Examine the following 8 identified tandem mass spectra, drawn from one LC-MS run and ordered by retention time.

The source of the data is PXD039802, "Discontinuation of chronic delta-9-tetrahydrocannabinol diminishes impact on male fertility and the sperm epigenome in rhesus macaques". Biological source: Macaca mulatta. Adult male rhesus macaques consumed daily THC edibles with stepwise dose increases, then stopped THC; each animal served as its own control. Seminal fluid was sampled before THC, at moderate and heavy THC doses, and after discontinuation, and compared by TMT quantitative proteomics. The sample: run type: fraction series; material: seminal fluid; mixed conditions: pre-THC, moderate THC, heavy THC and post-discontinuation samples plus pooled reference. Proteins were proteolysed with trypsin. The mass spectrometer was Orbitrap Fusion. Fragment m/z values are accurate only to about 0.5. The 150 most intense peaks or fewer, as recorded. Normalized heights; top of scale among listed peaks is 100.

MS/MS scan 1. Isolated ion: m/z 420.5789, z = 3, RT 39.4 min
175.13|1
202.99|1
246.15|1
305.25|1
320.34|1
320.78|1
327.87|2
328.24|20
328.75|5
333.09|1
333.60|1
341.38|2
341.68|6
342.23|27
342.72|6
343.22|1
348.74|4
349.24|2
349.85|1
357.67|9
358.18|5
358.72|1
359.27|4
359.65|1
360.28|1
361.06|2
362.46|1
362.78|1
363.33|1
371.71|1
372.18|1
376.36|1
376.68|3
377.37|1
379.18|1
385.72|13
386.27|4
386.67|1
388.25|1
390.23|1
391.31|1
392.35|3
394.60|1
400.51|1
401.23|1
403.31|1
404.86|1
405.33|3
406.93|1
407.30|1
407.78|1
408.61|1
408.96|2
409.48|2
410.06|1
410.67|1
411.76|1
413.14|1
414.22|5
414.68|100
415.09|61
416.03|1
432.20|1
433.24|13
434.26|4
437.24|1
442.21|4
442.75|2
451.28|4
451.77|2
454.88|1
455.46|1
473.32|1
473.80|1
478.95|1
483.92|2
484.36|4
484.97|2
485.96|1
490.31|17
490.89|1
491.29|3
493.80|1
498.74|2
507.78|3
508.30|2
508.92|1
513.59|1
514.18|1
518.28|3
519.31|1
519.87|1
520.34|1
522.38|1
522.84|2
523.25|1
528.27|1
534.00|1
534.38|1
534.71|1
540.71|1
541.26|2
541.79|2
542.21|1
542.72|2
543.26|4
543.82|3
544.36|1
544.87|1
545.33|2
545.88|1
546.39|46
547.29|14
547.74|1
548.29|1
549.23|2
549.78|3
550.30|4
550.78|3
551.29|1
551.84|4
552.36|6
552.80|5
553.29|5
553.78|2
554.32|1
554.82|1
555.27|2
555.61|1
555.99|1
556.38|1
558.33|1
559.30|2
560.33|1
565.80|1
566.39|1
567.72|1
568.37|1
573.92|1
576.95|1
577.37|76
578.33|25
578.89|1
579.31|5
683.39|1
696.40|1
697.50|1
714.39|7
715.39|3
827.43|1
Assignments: 342.23 y3-NH3 or b3++, 357.67 y6++, 385.72 b4++, 414.22 y7++, 433.24 b1, 434.26 b1 iso1, 451.28 b5++, 490.31 y4, 507.78 b6++, 546.39 b2, 547.29 b2 iso1, 577.37 y5, 578.33 y5 iso1, 714.39 y6, 715.39 y6 iso1
Best candidate: [+304.2071]-QIHSMIAR
Match confidence: 0.99
Modified residues: a TMTpro tag on the N-terminus
Molecular formula: C48[13C]7H95N15[15N]2O14S
Precursor mass error: +0.6 ppm
Intensity explained: 40%
Bonds covered: 6 of 7
Observed mass: 1258.715 Da

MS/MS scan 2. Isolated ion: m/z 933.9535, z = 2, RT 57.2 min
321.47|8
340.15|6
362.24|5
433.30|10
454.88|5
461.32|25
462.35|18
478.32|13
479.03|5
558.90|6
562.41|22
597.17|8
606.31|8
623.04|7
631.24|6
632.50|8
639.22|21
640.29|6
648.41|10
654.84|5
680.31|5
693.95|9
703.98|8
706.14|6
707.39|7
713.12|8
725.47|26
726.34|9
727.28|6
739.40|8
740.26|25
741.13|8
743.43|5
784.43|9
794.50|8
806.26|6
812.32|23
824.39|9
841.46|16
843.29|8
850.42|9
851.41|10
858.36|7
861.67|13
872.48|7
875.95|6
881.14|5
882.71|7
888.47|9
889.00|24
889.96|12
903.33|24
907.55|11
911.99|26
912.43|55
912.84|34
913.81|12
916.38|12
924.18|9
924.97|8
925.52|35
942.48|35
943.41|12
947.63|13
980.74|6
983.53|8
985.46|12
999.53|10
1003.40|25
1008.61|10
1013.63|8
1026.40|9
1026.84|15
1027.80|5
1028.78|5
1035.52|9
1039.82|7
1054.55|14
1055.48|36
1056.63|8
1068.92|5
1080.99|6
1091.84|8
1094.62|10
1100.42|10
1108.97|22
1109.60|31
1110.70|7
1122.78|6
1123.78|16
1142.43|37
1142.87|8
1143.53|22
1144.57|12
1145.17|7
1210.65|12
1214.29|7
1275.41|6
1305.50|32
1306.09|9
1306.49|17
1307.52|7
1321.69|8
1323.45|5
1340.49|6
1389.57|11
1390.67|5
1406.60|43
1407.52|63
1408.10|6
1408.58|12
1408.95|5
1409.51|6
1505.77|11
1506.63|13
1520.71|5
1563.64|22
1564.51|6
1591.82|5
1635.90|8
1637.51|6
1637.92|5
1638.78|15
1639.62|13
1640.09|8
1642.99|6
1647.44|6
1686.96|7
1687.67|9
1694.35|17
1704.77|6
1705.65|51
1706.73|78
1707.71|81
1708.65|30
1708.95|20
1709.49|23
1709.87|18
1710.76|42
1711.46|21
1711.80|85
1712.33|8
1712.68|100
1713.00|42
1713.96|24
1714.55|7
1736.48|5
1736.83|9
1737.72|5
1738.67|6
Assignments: 362.24 b1, 433.30 a2, 461.32 b2, 562.41 b3, 639.22 y5, 640.29 y5 iso1, 703.98 y12++, 707.39 b4-H2O, 725.47 b4, 726.34 b4 iso1, 740.26 y6, 741.13 y6 iso1, 784.43 a5, 794.50 b5-H2O, 812.32 b5, 841.46 y7, 907.55 b6-H2O, 942.48 y8, 943.41 y8 iso1, 1008.61 b7-H2O, 1055.48 y9, 1056.63 y9 iso1, 1109.60 b8-H2O, 1110.70 b8-H2O iso1, 1142.43 y10, 1210.65 b9-H2O, 1305.50 y11, 1389.57 y12-NH3, 1390.67 y12-NH3 iso1, 1406.60 y12, 1505.77 y13, 1520.71 a11, 1635.90 b12
Best candidate: [+304.2071]-GVTYSLTTTC[+57.0215]C[+57.0215]SGR
Match confidence: 0.99
Modified residues: a TMTpro tag on the N-terminus, carbamidomethylation on C10 and carbamidomethylation on C11
Molecular formula: C70[13C]7H128N20[15N]2O27S2
Precursor mass error: -0.6 ppm
Intensity explained: 24%
Bonds covered: 10 of 13
Observed mass: 1865.892 Da

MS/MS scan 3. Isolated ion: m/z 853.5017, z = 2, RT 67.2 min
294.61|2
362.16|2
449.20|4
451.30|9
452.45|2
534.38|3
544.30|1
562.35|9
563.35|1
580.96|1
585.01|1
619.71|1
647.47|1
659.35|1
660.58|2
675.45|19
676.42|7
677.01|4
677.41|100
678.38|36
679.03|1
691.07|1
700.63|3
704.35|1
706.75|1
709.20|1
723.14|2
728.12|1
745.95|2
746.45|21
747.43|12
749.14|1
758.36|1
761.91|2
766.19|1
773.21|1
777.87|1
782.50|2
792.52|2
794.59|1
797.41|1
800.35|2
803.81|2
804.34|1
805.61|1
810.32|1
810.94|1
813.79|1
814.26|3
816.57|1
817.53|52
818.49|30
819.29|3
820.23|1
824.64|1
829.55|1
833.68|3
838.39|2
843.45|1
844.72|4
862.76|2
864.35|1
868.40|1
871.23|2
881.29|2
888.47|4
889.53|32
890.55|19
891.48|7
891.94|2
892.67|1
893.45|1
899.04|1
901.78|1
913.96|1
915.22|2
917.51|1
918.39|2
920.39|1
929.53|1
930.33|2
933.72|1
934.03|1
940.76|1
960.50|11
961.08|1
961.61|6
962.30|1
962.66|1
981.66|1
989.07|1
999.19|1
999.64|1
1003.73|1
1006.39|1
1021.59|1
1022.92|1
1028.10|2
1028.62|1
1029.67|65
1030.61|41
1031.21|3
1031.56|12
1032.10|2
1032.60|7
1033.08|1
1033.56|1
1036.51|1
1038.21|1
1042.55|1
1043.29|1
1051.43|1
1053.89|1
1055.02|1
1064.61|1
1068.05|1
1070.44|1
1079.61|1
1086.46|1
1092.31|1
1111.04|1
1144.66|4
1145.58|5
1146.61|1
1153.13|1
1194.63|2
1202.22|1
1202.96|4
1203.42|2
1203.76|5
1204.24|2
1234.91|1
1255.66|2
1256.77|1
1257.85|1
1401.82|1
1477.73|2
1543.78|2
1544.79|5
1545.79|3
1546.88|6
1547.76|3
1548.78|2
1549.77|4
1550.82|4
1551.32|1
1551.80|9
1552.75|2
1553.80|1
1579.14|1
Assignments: 449.20 b2, 451.30 y1, 452.45 y1 iso1, 534.38 a3, 562.35 b3, 675.45 b4, 676.42 b4 iso1, 677.41 y3, 678.38 y3 iso1, 746.45 b5, 747.43 b5 iso1, 817.53 b6, 818.49 b6 iso1, 844.72 parent-H2O++, 889.53 y5, 890.55 y5 iso1, 960.50 y6, 1029.67 b8, 1030.61 b8 iso1, 1031.56 y7, 1144.66 y8, 1255.66 b10, 1256.77 b10 iso1
Best candidate: [+304.2071]-GSIIAAPDPEK[+304.2071]
Match confidence: 0.99
Modified residues: a TMTpro tag on the N-terminus and a TMTpro tag on K11
Molecular formula: C64[13C]14H130N14[15N]4O23
Precursor mass error: -1.1 ppm
Intensity explained: 68%
Bonds covered: 7 of 10
Observed mass: 1704.989 Da

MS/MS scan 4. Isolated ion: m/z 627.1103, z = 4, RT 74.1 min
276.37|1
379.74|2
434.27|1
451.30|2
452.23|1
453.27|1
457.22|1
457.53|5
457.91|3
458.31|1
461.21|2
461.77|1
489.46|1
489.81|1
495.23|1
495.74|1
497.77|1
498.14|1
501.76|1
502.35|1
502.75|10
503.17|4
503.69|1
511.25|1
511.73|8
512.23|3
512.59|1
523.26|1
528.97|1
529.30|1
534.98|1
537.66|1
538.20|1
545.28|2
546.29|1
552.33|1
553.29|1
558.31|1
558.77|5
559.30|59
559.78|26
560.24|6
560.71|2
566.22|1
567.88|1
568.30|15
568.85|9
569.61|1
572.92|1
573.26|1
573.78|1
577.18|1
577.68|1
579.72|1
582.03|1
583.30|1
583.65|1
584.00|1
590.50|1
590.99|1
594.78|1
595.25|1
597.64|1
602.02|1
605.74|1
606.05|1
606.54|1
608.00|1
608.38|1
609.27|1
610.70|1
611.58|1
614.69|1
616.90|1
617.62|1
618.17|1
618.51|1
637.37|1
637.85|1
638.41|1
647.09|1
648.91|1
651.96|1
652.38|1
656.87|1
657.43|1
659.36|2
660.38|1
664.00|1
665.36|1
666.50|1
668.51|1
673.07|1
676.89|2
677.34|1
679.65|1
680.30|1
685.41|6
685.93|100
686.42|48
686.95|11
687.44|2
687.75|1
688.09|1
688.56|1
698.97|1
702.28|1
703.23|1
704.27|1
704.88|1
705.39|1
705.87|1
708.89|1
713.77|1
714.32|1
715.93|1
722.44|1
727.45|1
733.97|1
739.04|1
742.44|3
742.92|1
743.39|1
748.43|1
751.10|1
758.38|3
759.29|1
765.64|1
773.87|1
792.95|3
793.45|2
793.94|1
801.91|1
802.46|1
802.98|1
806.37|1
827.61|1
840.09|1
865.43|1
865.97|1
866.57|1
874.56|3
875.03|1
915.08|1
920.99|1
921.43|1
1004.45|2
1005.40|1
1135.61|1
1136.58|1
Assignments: 451.30 y1, 457.91 y9+++, 503.17 a2, 511.73 b6++, 568.30 b7++, 685.93 y9++, 742.44 y10++, 758.38 b4, 759.29 b4 iso1, 792.95 y11++, 874.56 y12++
Best candidate: [+304.2071]-EPQVYTLPPPREELTK[+304.2071]
Match confidence: 0.99
Modified residues: a TMTpro tag on the N-terminus and a TMTpro tag on K16
Molecular formula: C102[13C]14H187N23[15N]4O33
Precursor mass error: -0.6 ppm
Intensity explained: 35%
Bonds covered: 5 of 15
Observed mass: 2504.412 Da

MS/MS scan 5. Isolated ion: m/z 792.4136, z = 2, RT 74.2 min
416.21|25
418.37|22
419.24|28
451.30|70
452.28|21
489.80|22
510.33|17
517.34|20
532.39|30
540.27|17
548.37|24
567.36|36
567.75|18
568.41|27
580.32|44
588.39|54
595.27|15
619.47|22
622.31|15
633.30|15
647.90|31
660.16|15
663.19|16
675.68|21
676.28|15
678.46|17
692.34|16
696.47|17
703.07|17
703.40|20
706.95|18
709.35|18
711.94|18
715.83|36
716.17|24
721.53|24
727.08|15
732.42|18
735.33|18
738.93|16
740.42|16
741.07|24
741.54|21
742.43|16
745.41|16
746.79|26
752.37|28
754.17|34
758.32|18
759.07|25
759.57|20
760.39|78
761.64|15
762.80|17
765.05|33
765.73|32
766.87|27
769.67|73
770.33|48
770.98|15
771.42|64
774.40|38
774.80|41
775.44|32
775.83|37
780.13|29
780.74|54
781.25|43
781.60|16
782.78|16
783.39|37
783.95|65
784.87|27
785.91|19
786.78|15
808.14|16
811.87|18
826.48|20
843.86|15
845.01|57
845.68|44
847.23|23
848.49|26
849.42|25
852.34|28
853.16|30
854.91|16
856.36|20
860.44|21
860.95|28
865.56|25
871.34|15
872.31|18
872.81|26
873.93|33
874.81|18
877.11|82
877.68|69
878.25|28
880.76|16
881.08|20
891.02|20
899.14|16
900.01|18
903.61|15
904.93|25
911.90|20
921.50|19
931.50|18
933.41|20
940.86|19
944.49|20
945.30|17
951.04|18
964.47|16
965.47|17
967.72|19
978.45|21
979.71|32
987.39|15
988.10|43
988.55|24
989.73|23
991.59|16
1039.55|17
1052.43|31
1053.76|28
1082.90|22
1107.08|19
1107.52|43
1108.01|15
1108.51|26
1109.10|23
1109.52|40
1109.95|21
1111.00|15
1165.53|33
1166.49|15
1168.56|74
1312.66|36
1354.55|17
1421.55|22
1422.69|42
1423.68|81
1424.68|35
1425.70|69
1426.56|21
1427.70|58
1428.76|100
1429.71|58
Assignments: 416.21 y4, 419.24 b1, 532.39 b2, 619.47 b3, 692.34 y6, 732.42 b4, 783.39 parent-H2O++, 852.34 y7, 965.47 y8, 1039.55 b6, 1052.43 y9, 1165.53 y10, 1166.49 y10 iso1, 1168.56 b7, 1312.66 b9
Best candidate: [+304.2071]-NLSLC[+57.0215]FEGSPR
Match confidence: 0.90
Modified residues: a TMTpro tag on the N-terminus and carbamidomethylation on C5
Molecular formula: C62[13C]7H111N17[15N]2O21S
Precursor mass error: +1.8 ppm
Intensity explained: 10%
Bonds covered: 8 of 10
Observed mass: 1582.813 Da

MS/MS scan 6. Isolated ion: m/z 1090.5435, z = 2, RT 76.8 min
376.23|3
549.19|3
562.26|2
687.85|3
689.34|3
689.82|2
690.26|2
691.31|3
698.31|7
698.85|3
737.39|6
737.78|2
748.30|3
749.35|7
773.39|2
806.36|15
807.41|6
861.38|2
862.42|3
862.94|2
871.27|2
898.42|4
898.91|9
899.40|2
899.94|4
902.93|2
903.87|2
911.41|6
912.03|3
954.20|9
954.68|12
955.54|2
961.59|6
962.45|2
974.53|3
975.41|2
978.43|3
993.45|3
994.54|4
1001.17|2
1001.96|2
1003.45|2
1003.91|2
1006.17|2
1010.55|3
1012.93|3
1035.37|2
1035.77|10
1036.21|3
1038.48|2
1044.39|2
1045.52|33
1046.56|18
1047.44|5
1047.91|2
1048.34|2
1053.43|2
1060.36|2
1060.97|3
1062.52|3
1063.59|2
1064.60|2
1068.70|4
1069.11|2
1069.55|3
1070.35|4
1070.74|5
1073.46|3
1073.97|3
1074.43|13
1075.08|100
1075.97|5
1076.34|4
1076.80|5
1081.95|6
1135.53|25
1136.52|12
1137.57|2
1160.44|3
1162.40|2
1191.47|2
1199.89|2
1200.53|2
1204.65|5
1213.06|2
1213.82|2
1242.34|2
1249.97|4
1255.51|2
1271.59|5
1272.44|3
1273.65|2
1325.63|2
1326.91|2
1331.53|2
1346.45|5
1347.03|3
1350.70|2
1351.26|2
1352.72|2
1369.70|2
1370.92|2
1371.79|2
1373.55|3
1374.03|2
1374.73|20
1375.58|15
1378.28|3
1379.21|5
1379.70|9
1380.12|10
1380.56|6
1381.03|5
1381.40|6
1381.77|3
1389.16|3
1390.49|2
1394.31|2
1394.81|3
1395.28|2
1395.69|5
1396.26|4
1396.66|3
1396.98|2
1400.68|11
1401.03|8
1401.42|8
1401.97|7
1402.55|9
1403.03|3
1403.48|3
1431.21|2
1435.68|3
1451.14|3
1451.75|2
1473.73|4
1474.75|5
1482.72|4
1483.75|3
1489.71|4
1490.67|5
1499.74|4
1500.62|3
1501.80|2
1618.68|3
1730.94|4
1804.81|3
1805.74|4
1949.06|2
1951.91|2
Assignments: 376.23 b1, 562.26 b2, 691.31 b3, 806.36 b4, 807.41 b4 iso1, 1045.52 y5, 1046.56 y5 iso1, 1135.53 b7, 1136.52 b7 iso1, 1374.73 y8, 1375.58 y8 iso1, 1489.71 y9, 1618.68 y10, 1730.94 b9, 1804.81 y11, 1805.74 y11 iso1
Best candidate: [+304.2071]-AWEDTLDK[+304.2071]YC[+57.0215]DR
Match confidence: 0.90
Modified residues: a TMTpro tag on the N-terminus, a TMTpro tag on K8 and carbamidomethylation on C10
Molecular formula: C83[13C]14H148N20[15N]4O30S
Precursor mass error: -6.4 ppm
Intensity explained: 23%
Bonds covered: 6 of 11
Observed mass: 2179.072 Da

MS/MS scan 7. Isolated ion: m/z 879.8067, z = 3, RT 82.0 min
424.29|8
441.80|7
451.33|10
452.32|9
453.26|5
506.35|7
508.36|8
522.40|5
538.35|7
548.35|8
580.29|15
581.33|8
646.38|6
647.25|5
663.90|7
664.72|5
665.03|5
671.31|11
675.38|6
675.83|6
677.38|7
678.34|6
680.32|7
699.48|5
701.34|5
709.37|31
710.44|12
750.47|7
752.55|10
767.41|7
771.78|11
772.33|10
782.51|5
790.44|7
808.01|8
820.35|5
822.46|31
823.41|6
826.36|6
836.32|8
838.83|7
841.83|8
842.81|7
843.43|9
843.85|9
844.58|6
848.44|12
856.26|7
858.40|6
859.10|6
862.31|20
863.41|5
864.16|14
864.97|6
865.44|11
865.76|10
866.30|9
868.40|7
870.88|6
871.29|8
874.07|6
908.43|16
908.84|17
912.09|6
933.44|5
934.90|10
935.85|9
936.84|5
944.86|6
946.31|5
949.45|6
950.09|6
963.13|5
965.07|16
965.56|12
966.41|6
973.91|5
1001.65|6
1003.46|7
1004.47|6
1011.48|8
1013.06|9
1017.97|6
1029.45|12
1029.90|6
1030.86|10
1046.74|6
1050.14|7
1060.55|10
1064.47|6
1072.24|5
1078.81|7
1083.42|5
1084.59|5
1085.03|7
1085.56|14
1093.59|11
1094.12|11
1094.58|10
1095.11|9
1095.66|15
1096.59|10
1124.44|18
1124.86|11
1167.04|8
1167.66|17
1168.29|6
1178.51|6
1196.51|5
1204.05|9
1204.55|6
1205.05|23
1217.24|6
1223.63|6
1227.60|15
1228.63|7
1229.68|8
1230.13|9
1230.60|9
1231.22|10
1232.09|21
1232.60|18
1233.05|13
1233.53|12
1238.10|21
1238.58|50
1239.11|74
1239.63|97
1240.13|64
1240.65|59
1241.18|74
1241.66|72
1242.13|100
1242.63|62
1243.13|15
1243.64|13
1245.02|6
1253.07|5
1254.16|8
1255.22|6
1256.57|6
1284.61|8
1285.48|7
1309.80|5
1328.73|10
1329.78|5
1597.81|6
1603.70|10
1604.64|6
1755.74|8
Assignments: 424.29 a1, 580.29 b2, 709.37 b3, 710.44 b3 iso1, 771.78 y10++, 822.46 b4, 823.41 b4 iso1, 836.32 y11++, 908.84 y13++, 949.45 b6-NH3, 965.07 y14++, 1029.45 y15++, 1093.59 y16++, 1095.66 b7, 1096.59 b7 iso1, 1196.51 b8, 1227.60 y7, 1228.63 y7 iso1, 1232.09 b16++, 1309.80 b9, 1328.73 y8, 1329.78 y8 iso1
Best candidate: [+304.2071]-FQELGSETLTSEEFQK[+304.2071]R
Match confidence: 0.90
Modified residues: a TMTpro tag on the N-terminus and a TMTpro tag on K16
Molecular formula: C104[13C]14H187N25[15N]4O38
Precursor mass error: +1.5 ppm
Intensity explained: 15%
Bonds covered: 10 of 16
Observed mass: 2636.398 Da

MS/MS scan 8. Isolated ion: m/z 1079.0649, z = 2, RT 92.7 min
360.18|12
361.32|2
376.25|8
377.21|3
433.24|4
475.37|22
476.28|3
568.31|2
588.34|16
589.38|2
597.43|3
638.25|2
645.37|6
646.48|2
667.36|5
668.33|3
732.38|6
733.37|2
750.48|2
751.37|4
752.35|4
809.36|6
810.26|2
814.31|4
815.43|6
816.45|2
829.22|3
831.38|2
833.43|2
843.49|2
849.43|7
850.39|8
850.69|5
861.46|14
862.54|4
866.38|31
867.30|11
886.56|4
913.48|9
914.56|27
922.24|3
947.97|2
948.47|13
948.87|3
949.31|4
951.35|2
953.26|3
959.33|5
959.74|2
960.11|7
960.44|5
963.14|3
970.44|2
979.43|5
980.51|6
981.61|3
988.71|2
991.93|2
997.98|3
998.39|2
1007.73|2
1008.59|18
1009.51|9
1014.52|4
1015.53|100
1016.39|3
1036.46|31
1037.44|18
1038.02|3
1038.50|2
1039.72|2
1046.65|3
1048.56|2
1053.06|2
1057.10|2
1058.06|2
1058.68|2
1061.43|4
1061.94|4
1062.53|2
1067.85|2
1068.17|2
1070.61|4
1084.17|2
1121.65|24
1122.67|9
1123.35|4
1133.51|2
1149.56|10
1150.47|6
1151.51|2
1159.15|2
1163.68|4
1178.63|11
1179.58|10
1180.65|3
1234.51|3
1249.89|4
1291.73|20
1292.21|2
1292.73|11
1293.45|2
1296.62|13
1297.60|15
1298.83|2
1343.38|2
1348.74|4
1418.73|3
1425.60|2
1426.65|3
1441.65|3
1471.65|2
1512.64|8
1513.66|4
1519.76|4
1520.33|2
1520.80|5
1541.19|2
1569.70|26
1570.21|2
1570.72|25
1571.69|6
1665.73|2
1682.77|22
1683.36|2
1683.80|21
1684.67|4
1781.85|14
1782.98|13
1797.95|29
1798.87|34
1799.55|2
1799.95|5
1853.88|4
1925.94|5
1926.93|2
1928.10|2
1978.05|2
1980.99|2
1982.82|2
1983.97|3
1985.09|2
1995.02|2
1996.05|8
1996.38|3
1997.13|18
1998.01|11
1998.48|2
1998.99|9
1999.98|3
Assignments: 360.18 y4, 361.32 y4 iso1, 376.25 b1, 475.37 b2, 476.28 b2 iso1, 588.34 b3, 589.38 b3 iso1, 638.25 y6, 645.37 b4, 646.48 b4 iso1, 732.38 b5, 733.37 b5 iso1, 752.35 y7, 809.36 y8, 810.26 y8 iso1, 843.49 b6-H2O, 861.46 b6, 862.54 b6 iso1, 866.38 y9, 867.30 y9 iso1, 979.43 y10, 980.51 a7, 1008.59 b7, 1009.51 b7 iso1, 1036.46 y11, 1037.44 y11 iso1, 1121.65 b8, 1122.67 b8 iso1, 1149.56 y12, 1150.47 y12 iso1, 1178.63 b9, 1179.58 b9 iso1, 1291.73 b10, 1296.62 y13, 1348.74 b11, 1425.60 y14, 1512.64 y15, 1513.66 y15 iso1, 1519.76 b13, 1569.70 y16, 1682.77 y17, 1781.85 y18, 1782.98 y18 iso1, 1797.95 b15, 1798.87 b15 iso1, 1925.94 b17, 1926.93 b17 iso1
Best candidate: [+304.2071]-AVIGSEFIGIGGNYDGAGR
Match confidence: 0.99
Modified residues: a TMTpro tag on the N-terminus
Molecular formula: C89[13C]7H150N24[15N]2O30
Precursor mass error: -1.6 ppm
Intensity explained: 49%
Bonds covered: 15 of 18
Observed mass: 2156.115 Da